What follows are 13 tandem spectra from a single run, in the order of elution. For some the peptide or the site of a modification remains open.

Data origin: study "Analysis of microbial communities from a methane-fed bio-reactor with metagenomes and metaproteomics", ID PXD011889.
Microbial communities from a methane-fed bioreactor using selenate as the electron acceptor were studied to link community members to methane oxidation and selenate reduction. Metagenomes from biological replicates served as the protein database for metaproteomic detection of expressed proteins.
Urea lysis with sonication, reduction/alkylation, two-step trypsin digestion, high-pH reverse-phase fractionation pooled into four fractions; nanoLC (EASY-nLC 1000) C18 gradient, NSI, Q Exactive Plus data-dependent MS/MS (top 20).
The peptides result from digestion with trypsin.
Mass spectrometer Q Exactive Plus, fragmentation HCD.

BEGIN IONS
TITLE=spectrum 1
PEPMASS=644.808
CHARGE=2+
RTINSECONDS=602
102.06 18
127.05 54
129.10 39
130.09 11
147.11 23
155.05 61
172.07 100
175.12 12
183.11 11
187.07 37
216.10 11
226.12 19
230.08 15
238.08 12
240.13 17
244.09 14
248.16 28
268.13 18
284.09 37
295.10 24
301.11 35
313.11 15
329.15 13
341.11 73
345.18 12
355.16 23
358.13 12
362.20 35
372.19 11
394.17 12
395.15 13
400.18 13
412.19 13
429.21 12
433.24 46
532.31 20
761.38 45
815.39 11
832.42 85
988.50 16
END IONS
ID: GNEGVANN[+0.9840]VANTK
Match confidence: likely, 75%
Other possibilities: GNEGVAN[+0.9840]NVANTK (unlikely, 20%)
Too few site-determining ions to place the modification firmly.
Observed mass: 1287.601 Da
Fragment annotation, taking the likeliest candidate:
| m/z | ion |
|---|---|
| 172.07 | b(2) |
| 832.42 | y(8) |
| 341.11 | b(4)-NH3 |
| 155.05 | b(2)-NH3 |
| 433.24 | y(4) |
| 761.38 | y(7) |
| 129.10 | y(1)-H2O |
| 187.07 | EG internal |
| 284.09 | b(3)-NH3 |
| 362.20 | y(3) |
| 301.11 | b(3) |
| 248.16 | y(2) |
| 147.11 | y(1) |
| 532.31 | y(5) |
| 102.06 | imm. E |
| 988.50 | y(10) |
| 230.08 | NN[+0.9840] internal |
| 244.09 | NE internal |
| 400.18 | NEGV internal |
| 329.15 | NN[+0.9840]V internal |
| 345.18 | y(3)-NH3 |
| 358.13 | b(4) |
| 815.39 | y(8)-NH3 |
| 216.10 | NT internal |
| 130.09 | y(1)-NH3 |
| 372.19 | y(7)-H2O 2+ |

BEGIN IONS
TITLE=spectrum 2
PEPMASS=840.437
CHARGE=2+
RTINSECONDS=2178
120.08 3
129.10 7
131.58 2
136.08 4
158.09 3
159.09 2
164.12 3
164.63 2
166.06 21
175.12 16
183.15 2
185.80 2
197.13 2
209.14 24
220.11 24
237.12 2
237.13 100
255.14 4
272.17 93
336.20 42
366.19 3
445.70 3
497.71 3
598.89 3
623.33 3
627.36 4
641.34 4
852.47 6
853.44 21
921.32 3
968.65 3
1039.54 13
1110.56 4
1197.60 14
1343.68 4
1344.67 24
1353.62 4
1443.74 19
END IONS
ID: VHVFSAWPQ[+0.9840]AVANPR
Match confidence: possible, 50%
Other possibilities: VHVFSAWPQAVAN[+0.9840]PR (possible, 45%)
Too few site-determining ions to place the modification firmly.
From protein: Methane monooxygenase/ammonia monooxygenase subunit B (LMG27198_06180, A0A9W6GU36)
Protein positions: 67-81
Observed mass: 1678.859 Da
Fragment annotation, taking the likeliest candidate:
| m/z | ion |
|---|---|
| 237.13 | b(2) |
| 272.17 | y(2) |
| 336.20 | b(3) |
| 209.14 | a(2) |
| 1344.67 | y(12) |
| 853.44 | y(8) |
| 1443.74 | y(13) |
| 175.12 | y(1) |
| 1197.60 | y(11) |
| 1039.54 | y(9) |
| 255.14 | y(2)-NH3 |
| 1110.56 | y(10) |
| 641.34 | b(6) |
| 627.36 | y(6) |
| 623.33 | b(6)-H2O |
| 120.08 | imm. F |
| 158.09 | y(1)-NH3 |
| 159.09 | imm. W |

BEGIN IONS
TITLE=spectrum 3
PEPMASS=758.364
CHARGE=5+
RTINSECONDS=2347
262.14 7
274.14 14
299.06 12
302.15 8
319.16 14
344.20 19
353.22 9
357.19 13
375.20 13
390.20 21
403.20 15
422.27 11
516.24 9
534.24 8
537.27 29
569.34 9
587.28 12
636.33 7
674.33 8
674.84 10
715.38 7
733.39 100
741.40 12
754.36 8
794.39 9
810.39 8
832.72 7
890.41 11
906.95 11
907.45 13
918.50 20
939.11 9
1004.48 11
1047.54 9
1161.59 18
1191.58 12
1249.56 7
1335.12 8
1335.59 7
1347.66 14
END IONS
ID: TATFMPKPVFGDN[+0.9840]GSGMHVHQSIWNEGKPVFAGDK
Match confidence: possible, 55%
Other possibilities: TATFMPKPVFGDNGSGMHVHQ[+0.9840]SIWNEGKPVFAGDK (unlikely, 5%)
Too few site-determining ions to place the modification firmly.
Observed mass: 3786.784 Da
Fragment annotation, taking the likeliest candidate:
| m/z | ion |
|---|---|
| 733.39 | y(7) |
| 537.27 | y(5) |
| 390.20 | y(4) |
| 918.50 | y(9) |
| 344.20 | PVF internal |
| 1161.59 | y(11) |
| 403.20 | b(4)-H2O |
| 1347.66 | y(12) |
| 319.16 | y(3) |
| 274.14 | b(3) |
| 907.45 | y(16) 2+ M+1 |
| 375.20 | VFAG internal |
| 357.19 | MPK internal |
| 587.28 | PVFAGD internal |
| 1004.48 | y(28) 3+ |
| 906.95 | y(16) 2+ |
| 422.27 | PKPV internal |
| 674.84 | y(12) 2+ M+1 |
| 1047.54 | y(10) |
| 794.39 | y(22) 3+ |
| 516.24 | PVFGD internal |
| 569.34 | PKPVF internal |
| 674.33 | y(12) 2+ |
| 534.24 | b(5)-H2O |
| 636.33 | y(6) |
| 832.72 | y(23) 3+ |
| 262.14 | y(2) |
| 715.38 | y(7)-H2O |

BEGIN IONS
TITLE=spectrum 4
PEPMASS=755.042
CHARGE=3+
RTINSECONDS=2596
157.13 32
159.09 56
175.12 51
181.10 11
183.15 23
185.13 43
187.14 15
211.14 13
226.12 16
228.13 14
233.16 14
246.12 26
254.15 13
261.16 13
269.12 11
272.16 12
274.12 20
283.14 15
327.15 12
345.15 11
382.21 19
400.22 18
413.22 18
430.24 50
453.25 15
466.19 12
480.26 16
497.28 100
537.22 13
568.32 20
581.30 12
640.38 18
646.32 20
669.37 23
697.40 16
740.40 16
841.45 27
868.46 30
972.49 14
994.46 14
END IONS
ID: IASWATAGVDPSLMGSGPIPASR + a sodium ion in place of a proton (+21.982 Da) (site open)
Match confidence: possible, 40%
Observed mass: 2262.104 Da
Fragment annotation:
| m/z | ion |
|---|---|
| 159.09 | imm. W |
| 175.12 | y(1) |
| 430.24 | y(4) |
| 185.13 | b(2) |
| 157.13 | a(2) |
| 841.45 | y(9) |
| 246.12 | SW-CO internal |
| 183.15 | PI-CO internal |
| 274.12 | SW internal |
| 413.22 | y(4)-NH3 |
| 640.38 | y(6) |
| 697.40 | y(7) |
| 972.49 | y(10) |
| 228.13 | AGV internal |
| 994.46 | b(10) |
| 254.15 | b(3)-H2O |
| 211.14 | PI internal |
| 272.16 | b(3) |
| 327.15 | ASW-H2O internal |
| 345.15 | ASW internal |

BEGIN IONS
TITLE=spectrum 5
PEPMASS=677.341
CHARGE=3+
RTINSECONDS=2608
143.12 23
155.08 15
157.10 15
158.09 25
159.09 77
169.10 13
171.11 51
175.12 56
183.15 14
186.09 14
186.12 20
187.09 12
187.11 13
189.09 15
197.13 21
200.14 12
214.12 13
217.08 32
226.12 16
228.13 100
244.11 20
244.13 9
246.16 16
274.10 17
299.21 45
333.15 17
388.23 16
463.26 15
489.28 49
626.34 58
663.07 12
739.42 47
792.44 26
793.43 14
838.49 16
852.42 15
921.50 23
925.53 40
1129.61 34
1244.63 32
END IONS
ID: LGGVSEGWN[+0.9840]GFSVLHTAAAR
Match confidence: probable, 90%
Molecular formula: C90H136N26O28
Share of listed intensity explained: 78%
From protein: NADH-quinone oxidoreductase (LMG27198_15030, A0A9W6LRK9)
Protein positions: 470-489
Observed mass: 2029.001 Da
Stretches of unproven order: L1-G2, S5-W8, G10-F11
Fragment annotation:
| m/z | ion |
|---|---|
| 228.13 | b(3) |
| 159.09 | imm. W |
| 626.34 | y(6) |
| 175.12 | y(1) |
| 171.11 | b(2) |
| 489.28 | y(5) |
| 739.42 | y(7) |
| 925.53 | y(9) |
| 1129.61 | y(11) |
| 217.08 | SE internal |
| 1244.63 | y(12) |
| 158.09 | y(1)-NH3 |
| 143.12 | a(2) |
| 244.11 | GW internal |
| 274.10 | SEG internal |
| 246.16 | y(2) |
| 838.49 | y(8) |
| 226.12 | GVS-H2O internal |
| 388.23 | y(4) |
| 189.09 | SE-CO internal |
| 852.42 | y(16) 2+ |
| 157.10 | GV internal |
| 463.26 | y(9) 2+ |
| 169.10 | VS-H2O internal |
| 214.12 | GGV internal |
| 187.11 | VS internal |
| 200.14 | a(3) |
| 244.13 | GVS internal |

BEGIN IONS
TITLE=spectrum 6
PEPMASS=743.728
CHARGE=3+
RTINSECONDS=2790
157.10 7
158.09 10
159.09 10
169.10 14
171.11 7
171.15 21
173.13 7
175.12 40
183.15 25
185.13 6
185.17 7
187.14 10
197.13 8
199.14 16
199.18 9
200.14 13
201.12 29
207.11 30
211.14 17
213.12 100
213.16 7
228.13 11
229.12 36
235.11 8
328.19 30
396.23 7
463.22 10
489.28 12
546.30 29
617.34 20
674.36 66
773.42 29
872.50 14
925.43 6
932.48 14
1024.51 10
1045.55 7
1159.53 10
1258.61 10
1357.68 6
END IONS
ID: no reliable match
Observed mass: 2228.162 Da

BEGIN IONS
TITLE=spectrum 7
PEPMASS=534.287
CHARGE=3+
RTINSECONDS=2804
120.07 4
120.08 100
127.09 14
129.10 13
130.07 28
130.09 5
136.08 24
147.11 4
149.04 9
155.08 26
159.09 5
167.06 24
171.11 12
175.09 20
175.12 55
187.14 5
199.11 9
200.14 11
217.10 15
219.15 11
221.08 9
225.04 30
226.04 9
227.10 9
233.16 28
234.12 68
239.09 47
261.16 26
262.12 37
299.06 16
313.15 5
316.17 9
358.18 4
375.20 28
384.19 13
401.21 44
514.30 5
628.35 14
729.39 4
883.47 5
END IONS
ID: unidentified
Observed mass: 1599.839 Da

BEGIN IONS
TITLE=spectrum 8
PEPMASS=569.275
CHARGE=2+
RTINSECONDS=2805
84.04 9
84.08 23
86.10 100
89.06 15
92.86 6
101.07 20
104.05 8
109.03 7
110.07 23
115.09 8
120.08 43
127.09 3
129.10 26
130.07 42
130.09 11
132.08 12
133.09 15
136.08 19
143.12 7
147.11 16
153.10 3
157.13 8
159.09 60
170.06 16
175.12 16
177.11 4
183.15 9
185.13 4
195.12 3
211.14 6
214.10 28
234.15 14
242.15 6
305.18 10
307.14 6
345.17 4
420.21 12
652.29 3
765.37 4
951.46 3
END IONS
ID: WWLTMN[+0.9840]ASK
Match confidence: probable, 95%
Molecular formula: C53H76N12O14S
Share of listed intensity explained: 46%
From protein: PRC-barrel domain-containing protein (LMG27198_19970, A0A9W6LRV2)
Protein positions: 137-145
Observed mass: 1136.535 Da
Stretches of unproven order: T4-M5
Fragment annotation:
| m/z | ion |
|---|---|
| 86.10 | imm. L/I |
| 159.09 | imm. W |
| 129.10 | y(1)-H2O |
| 84.08 | imm. K-NH3 |
| 147.11 | y(1) |
| 234.15 | y(2) |
| 420.21 | y(4) |
| 130.09 | y(1)-NH3 |
| 305.18 | y(3) |
| 104.05 | imm. M |
| 765.37 | y(7) |
| 345.17 | a(2) |
| 652.29 | y(6) |
| 951.46 | y(8) |

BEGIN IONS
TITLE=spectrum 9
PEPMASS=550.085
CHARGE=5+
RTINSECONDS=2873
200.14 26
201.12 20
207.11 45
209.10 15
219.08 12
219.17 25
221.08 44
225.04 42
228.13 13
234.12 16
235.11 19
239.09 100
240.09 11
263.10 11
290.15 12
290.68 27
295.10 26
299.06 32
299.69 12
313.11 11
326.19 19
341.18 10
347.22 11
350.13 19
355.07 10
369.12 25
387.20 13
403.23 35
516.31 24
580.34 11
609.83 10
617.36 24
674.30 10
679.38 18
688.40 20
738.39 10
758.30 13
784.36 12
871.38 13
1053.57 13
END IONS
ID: not identified
Observed mass: 2745.389 Da

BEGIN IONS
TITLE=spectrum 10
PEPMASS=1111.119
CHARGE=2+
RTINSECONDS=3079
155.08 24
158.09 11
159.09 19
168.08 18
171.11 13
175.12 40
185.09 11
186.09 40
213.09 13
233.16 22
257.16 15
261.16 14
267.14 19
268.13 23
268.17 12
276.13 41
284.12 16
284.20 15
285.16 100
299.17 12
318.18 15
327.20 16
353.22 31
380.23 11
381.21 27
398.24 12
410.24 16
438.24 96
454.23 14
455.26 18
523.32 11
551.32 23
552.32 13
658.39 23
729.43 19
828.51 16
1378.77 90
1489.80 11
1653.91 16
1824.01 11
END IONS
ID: QGVIGLFQPGVPGE[+14.0157]VAPSLSVR
Match confidence: unlikely, 35%
Observed mass: 2220.223 Da
Fragment annotation:
| m/z | ion |
|---|---|
| 285.16 | b(3) |
| 438.24 | b(5)-NH3 |
| 1378.77 | y(14) |
| 276.13 | FQ internal |
| 175.12 | y(1) |
| 186.09 | b(2) |
| 381.21 | b(4)-NH3 |
| 155.08 | PG internal |
| 658.39 | y(6) |
| 268.13 | b(3)-NH3 |
| 551.32 | b(6)-NH3 |
| 233.16 | LF-CO internal |
| 267.14 | b(3)-H2O |
| 729.43 | y(7) |
| 455.26 | b(5) |
| 168.08 | b(2)-H2O |
| 828.51 | y(8) |
| 327.20 | GVIG internal |
| 1653.91 | y(16) |
| 257.16 | a(3) |
| 318.18 | GLF internal |
| 284.20 | IGL internal |
| 261.16 | LF internal |
| 171.11 | IG internal |
| 398.24 | b(4) |
| 268.17 | VAP internal |
| 185.09 | PS internal |
| 158.09 | a(2) |
| 1489.80 | y(15)-NH3 |
| 380.23 | b(4)-H2O |
| 1824.01 | y(18) |

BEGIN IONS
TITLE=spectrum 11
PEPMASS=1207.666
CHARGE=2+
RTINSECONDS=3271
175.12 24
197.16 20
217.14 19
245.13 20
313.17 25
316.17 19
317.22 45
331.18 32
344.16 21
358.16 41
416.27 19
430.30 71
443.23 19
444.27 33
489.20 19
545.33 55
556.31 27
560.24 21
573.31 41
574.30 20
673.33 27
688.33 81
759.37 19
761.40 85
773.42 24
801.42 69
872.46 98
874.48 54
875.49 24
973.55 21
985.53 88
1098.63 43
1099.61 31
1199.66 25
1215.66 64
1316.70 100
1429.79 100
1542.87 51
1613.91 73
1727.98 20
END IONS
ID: KAMLEDIAILTGGELIAEDLGIK isolated at M+1
Match confidence: confident, 99%
Molecular formula: C107H185N25O35S
Share of listed intensity explained: 51%
From protein: Chaperonin GroEL (groL, A0ABX6EJM1)
Protein positions: 286-308
Observed mass: 2413.317 Da (M+1 peak)
Stretches of unproven order: K1-M3, G12-E18, G21-K23
Fragment annotation:
| m/z | ion |
|---|---|
| 872.46 | b(8) |
| 985.53 | b(9) |
| 688.33 | b(6) |
| 430.30 | y(4) |
| 801.42 | b(7) |
| 545.33 | y(5) |
| 317.22 | y(3) |
| 1098.63 | b(10) |
| 358.16 | LED internal |
| 573.31 | b(5) |
| 444.27 | b(4) |
| 331.18 | b(3) |
| 313.17 | b(3)-H2O |
| 1199.66 | b(11) |
| 773.42 | a(7) |
| 245.13 | ML internal |
| 217.14 | ML-CO internal |
| 316.17 | AML internal |
| 416.27 | a(4) |
| 489.20 | MLED internal |

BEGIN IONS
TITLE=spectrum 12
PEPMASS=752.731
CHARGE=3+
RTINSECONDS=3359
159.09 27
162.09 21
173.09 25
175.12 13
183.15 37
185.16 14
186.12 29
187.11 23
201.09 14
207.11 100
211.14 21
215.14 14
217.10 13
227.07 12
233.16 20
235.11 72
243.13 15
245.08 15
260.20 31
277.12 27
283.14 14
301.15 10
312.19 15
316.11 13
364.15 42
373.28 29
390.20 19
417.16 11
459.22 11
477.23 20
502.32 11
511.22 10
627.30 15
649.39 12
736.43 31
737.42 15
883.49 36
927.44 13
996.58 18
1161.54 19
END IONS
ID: unassigned
Observed mass: 2255.171 Da

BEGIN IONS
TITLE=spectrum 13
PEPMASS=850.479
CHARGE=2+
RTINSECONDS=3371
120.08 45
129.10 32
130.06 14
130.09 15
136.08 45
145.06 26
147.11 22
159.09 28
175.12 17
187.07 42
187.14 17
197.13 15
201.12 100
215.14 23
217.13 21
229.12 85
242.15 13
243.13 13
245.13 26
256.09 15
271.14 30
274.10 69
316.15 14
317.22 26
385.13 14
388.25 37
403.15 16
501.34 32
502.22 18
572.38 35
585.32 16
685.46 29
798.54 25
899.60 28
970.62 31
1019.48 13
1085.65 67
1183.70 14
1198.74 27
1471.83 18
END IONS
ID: not identified
Observed mass: 1698.943 Da